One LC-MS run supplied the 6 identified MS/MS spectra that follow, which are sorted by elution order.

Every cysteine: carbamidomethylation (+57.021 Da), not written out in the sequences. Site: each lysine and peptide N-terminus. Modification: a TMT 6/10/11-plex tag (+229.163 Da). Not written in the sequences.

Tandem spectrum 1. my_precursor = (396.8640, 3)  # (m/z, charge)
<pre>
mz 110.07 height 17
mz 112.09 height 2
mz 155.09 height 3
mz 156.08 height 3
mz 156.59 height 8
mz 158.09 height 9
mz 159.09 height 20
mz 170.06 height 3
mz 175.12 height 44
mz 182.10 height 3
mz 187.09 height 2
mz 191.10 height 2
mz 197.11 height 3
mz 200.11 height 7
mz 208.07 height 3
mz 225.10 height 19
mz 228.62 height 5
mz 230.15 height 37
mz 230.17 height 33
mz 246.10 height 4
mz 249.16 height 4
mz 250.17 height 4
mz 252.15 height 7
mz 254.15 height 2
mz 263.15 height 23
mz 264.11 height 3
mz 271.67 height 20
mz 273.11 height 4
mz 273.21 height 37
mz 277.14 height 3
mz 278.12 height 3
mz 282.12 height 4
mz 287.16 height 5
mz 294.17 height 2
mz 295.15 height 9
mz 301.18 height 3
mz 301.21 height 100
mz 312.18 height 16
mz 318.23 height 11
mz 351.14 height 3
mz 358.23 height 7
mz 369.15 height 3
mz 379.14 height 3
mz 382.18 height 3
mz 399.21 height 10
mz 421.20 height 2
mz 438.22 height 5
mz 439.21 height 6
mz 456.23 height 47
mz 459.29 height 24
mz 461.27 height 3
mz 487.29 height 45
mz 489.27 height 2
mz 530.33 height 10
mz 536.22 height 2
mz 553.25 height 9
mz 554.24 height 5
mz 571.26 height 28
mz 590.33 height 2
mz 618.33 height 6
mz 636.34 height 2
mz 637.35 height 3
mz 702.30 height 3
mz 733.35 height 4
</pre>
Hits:
  AWMDGSHR (confidence 99%)
Chemical formula: C48[13C]4H78N15[15N]O14S | Theoretical neutral mass: 1187.5709 Da | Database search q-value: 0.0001
Fragment matches: 301.21 -> b(1) | 456.23 -> y(4) | 487.29 -> b(2) | 175.12 -> y(1) | 273.21 -> a(1) | 230.17 -> cleaved tag | 571.26 -> y(5) | 459.29 -> a(2) | 159.09 -> imm. W | 110.07 -> imm. H | 312.18 -> y(2) | 399.21 -> y(3) | 295.15 -> y(2)-NH3 | 158.09 -> y(1)-NH3 | 553.25 -> y(5)-H2O | 156.59 -> y(2)^2 | 200.11 -> y(3)^2 | 439.21 -> y(4)-NH3 | 618.33 -> b(3) | 554.24 -> y(5)-NH3 | 228.62 -> y(4)^2 | 438.22 -> y(4)-H2O | 282.12 -> int GSH | 733.35 -> b(4) | 264.11 -> int GSH-H2O | 702.30 -> y(6) | 382.18 -> y(3)-NH3 | 590.33 -> a(3) | 112.09 -> imm. R-NH3 | 294.17 -> y(2)-H2O | 191.10 -> y(3)-H2O^2

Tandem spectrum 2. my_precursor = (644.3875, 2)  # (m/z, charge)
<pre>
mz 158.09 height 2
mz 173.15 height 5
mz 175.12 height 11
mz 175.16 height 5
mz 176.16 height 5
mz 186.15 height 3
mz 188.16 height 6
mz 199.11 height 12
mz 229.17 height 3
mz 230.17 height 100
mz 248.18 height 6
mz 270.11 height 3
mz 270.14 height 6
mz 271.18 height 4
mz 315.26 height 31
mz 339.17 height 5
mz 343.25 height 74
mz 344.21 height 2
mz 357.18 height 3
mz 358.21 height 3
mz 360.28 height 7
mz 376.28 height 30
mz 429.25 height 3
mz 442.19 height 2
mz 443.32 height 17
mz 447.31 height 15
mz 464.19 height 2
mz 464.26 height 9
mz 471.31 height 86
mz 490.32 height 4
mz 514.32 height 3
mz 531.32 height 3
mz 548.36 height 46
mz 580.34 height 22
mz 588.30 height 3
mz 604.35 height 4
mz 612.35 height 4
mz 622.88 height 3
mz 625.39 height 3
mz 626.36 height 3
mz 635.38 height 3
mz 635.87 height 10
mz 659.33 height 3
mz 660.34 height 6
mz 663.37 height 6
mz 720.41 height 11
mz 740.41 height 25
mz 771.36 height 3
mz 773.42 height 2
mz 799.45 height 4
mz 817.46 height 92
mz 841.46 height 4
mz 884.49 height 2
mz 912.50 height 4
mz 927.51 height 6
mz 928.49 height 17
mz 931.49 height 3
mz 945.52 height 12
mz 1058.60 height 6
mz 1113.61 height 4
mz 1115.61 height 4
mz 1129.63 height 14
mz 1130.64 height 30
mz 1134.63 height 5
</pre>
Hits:
  LQPGDTAK (confidence 99%)
Chemical formula: C51[13C]8H100N12[15N]2O17 | Theoretical neutral mass: 1286.7600 Da | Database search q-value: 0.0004
Fragment matches: 230.17 -> cleaved tag | 817.46 -> y(6) | 471.31 -> b(2) | 343.25 -> b(1) | 548.36 -> y(3) | 315.26 -> a(1) | 376.28 -> y(1) | 740.41 -> b(5) | 443.32 -> a(2) | 928.49 -> y(7)-NH3 | 447.31 -> y(2) | 945.52 -> y(7) | 720.41 -> y(5) | 635.87 -> p-NH3^2 | 464.26 -> y(7)-H2O^2 | 927.51 -> y(7)-H2O | 799.45 -> y(6)-H2O | 912.50 -> b(7) | 841.46 -> b(6) | 270.11 -> int PGD | 635.38 -> p-H2O^2 | 625.39 -> b(4) | 442.19 -> int PGDTA

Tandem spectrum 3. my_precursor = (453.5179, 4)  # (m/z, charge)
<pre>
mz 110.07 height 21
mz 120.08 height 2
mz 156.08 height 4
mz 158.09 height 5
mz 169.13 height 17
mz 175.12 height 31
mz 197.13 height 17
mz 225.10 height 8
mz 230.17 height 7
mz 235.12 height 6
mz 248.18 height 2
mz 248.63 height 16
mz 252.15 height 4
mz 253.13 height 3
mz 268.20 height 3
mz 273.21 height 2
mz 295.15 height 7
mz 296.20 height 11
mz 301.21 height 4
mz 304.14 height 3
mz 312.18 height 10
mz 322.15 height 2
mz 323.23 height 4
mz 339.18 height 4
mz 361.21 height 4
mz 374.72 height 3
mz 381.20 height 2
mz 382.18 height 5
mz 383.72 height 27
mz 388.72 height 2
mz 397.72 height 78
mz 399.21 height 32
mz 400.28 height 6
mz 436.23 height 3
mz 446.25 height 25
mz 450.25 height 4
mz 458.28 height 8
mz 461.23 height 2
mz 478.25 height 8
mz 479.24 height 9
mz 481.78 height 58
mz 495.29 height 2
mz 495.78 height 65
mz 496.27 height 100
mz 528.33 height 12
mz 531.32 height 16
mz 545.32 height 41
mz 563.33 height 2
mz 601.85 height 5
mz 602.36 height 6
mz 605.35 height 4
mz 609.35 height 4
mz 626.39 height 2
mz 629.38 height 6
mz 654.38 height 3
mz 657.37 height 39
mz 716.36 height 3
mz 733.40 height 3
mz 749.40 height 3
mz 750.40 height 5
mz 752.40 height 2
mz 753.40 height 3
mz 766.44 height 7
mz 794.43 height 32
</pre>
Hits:
  AVQEHPVVLLPSHR (confidence 99%)
Chemical formula: C79[13C]4H136N23[15N]O21 | Theoretical neutral mass: 1810.0416 Da | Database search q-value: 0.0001 | Protein's organism: Mus musculus
Fragment matches: 496.27 -> y(4) | 397.72 -> b(5)^2 | 495.78 -> b(7)^2 | 545.32 -> b(8)^2 | 657.37 -> b(4) | 399.21 -> y(3) | 794.43 -> b(5) | 175.12 -> y(1) | 446.25 -> b(6)^2 | 110.07 -> imm. H | 169.13 -> int PV-CO | 197.13 -> int PV | 248.63 -> y(4)^2 | 528.33 -> b(3) | 296.20 -> int PVV | 312.18 -> y(2) | 479.24 -> y(4)-NH3 | 478.25 -> y(4)-H2O | 225.10 -> int SH | 766.44 -> a(5) | 230.17 -> cleaved tag | 295.15 -> y(2)-NH3 | 629.38 -> a(4) | 235.12 -> int HP | 400.28 -> b(2) | 602.36 -> b(9)^2 iso1 | 601.85 -> b(9)^2 | 382.18 -> y(3)-NH3 | 158.09 -> y(1)-NH3 | 301.21 -> b(1) | 609.35 -> y(5) | 304.14 -> int PSH-H2O | 388.72 -> b(5)-H2O^2 | 322.15 -> int PSH | 381.20 -> y(3)-H2O | 273.21 -> a(1)

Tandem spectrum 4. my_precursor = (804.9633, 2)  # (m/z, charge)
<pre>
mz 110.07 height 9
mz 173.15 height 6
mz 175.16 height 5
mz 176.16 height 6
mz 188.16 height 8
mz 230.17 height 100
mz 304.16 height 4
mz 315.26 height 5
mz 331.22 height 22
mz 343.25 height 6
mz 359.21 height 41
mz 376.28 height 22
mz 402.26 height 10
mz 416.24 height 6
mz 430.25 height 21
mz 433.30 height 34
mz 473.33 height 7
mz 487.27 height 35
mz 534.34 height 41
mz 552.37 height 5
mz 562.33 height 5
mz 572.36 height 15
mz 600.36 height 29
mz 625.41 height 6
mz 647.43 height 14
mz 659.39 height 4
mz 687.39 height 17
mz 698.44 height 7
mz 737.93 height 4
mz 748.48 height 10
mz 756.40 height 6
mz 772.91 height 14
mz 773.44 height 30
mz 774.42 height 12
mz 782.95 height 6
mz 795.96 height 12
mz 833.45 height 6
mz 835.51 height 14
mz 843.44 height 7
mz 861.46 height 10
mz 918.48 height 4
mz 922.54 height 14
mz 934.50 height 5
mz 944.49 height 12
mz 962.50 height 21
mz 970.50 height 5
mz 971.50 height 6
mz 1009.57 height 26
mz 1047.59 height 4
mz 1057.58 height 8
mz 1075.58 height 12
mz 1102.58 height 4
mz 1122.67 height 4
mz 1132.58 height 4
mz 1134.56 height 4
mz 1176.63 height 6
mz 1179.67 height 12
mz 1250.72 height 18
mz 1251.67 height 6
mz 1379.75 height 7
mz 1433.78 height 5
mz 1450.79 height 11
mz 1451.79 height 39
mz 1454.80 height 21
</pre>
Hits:
  EAGLSSSTITGK (confidence 99%)
Chemical formula: C63[13C]8H123N15[15N]2O24 | Theoretical neutral mass: 1607.9136 Da | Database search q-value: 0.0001 | Protein's organism: Mus musculus
Fragment matches: 230.17 -> cleaved tag | 534.34 -> y(3) | 359.21 -> b(1) | 487.27 -> b(3) | 433.30 -> y(2) | 600.36 -> b(4) | 1009.57 -> y(8) | 331.22 -> a(1) | 376.28 -> y(1) | 430.25 -> b(2) | 962.50 -> b(8) | 1250.72 -> y(11) | 687.39 -> b(5) | 572.36 -> a(4) | 922.54 -> y(7) | 647.43 -> y(4) | 835.51 -> y(6) | 795.96 -> p-H2O^2 | 1075.58 -> b(9) | 944.49 -> b(8)-H2O | 774.42 -> b(6) | 1179.67 -> y(10) | 748.48 -> y(5) | 402.26 -> a(2) | 861.46 -> b(7) | 1057.58 -> b(9)-H2O | 843.44 -> b(7)-H2O | 1176.63 -> b(10) | 756.40 -> b(6)-H2O | 659.39 -> a(5) | 1122.67 -> y(9) | 1047.59 -> a(9)

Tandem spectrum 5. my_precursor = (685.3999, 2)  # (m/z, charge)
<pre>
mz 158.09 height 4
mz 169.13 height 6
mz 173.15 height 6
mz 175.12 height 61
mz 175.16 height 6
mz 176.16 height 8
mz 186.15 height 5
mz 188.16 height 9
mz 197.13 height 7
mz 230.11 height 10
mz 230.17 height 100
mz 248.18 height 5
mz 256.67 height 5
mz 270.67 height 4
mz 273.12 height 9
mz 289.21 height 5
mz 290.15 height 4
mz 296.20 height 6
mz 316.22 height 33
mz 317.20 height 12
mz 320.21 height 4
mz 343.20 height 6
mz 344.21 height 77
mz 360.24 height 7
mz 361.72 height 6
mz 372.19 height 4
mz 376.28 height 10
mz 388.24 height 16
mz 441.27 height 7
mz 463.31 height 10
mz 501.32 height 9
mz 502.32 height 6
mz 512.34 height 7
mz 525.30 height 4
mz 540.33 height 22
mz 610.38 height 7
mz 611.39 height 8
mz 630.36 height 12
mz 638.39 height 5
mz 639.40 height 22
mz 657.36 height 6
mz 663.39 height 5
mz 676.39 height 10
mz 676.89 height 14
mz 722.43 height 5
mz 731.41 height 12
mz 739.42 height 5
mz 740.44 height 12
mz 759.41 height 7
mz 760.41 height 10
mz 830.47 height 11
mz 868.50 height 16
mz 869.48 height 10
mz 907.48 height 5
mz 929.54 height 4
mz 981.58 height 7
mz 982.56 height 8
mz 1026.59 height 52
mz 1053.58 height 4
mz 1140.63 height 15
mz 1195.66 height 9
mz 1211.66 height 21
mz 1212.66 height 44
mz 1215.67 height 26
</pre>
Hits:
  NPVVTQLVDR (confidence 90%)
Chemical formula: C57[13C]4H105N16[15N]O18 | Theoretical neutral mass: 1368.7928 Da | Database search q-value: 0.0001 | Protein's organism: Mus musculus
Fragment matches: 230.17 -> cleaved tag | 344.21 -> b(1) | 175.12 -> y(1) | 1026.59 -> y(9) | 316.22 -> a(1) | 540.33 -> b(3) | 639.40 -> b(4) | 868.50 -> b(6) | 676.89 -> p-NH3^2 | 731.41 -> y(6) | 830.47 -> y(7) | 676.39 -> p-H2O^2 | 230.11 -> int TQ | 273.12 -> y(2)-NH3 | 197.13 -> int PV | 512.34 -> a(3) | 441.27 -> b(2) | 296.20 -> int PVV | 343.20 -> int TQL | 169.13 -> int PV-CO | 638.39 -> int PVVTQL | 722.43 -> b(5)-H2O | 372.19 -> y(3)-NH3 | 525.30 -> int PVVTQ | 929.54 -> y(8) | 290.15 -> y(2) | 158.09 -> y(1)-NH3
Apparently also in the isolation window: SALEEFSK, charge 2, m/z 684.89; its peaks: 376.28 -> y(1) | 388.24 -> b(2) | 463.31 -> y(2) | 501.32 -> b(3) | 610.38 -> y(3) | 630.36 -> b(4) | 739.42 -> y(4) | 759.41 -> b(5)

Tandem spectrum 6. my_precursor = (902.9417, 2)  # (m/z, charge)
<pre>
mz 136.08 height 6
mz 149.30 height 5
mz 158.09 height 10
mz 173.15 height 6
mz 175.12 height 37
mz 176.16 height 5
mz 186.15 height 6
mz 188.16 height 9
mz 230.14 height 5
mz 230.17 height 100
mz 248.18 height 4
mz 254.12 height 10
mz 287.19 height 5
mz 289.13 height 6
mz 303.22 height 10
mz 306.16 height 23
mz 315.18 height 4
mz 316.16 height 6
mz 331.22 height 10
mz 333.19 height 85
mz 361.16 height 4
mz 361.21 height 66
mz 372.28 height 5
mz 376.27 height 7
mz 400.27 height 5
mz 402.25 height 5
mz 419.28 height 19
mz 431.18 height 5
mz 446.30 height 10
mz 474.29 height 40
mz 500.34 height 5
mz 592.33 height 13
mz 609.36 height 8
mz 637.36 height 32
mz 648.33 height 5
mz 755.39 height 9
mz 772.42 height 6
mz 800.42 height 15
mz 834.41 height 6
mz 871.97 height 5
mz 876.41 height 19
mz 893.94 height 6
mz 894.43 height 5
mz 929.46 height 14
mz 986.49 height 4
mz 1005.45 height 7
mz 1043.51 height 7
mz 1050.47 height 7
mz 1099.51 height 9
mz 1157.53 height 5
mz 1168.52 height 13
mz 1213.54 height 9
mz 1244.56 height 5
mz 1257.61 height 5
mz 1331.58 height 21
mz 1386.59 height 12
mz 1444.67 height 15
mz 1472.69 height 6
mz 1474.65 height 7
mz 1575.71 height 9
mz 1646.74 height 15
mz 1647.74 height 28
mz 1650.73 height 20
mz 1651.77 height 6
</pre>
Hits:
  MIYYEGGNSLDGTR (confidence 99%)
Chemical formula: C75[13C]4H122N19[15N]O26S | Theoretical neutral mass: 1803.8664 Da | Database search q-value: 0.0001 | Protein's organism: Mus musculus
Fragment matches: 230.17 -> cleaved tag | 333.19 -> y(3) | 361.21 -> b(1) | 474.29 -> b(2) | 175.12 -> y(1) | 637.36 -> b(3) | 1331.58 -> y(12) | 876.41 -> y(9) | 1444.67 -> y(13) | 800.42 -> b(4) | 929.46 -> b(5) | 1168.52 -> y(11) | 446.30 -> a(2) | 158.09 -> y(1)-NH3 | 609.36 -> a(3) | 1043.51 -> b(7) | 1005.45 -> y(10) | 772.42 -> a(4) | 136.08 -> imm. Y | 316.16 -> y(3)-NH3 | 893.94 -> p-H2O^2 | 1472.69 -> b(11) | 431.18 -> y(4)-NH3 | 648.33 -> y(6) | 894.43 -> p-NH3^2 | 986.49 -> b(6) | 315.18 -> y(3)-H2O

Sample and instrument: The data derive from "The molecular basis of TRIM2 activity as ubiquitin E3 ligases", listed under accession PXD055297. The study covers Homo sapiens and Mus musculus. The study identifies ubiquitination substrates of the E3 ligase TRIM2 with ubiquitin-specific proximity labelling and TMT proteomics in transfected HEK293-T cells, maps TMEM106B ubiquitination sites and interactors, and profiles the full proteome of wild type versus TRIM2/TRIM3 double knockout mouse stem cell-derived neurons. Experimental condition: method: TMT isobaric labelling, high pH reversed-phase fractionation, nanoLC-MS/MS DDA; fraction: fraction 11. enzyme=trypsin. Fragment ions were generated by HCD.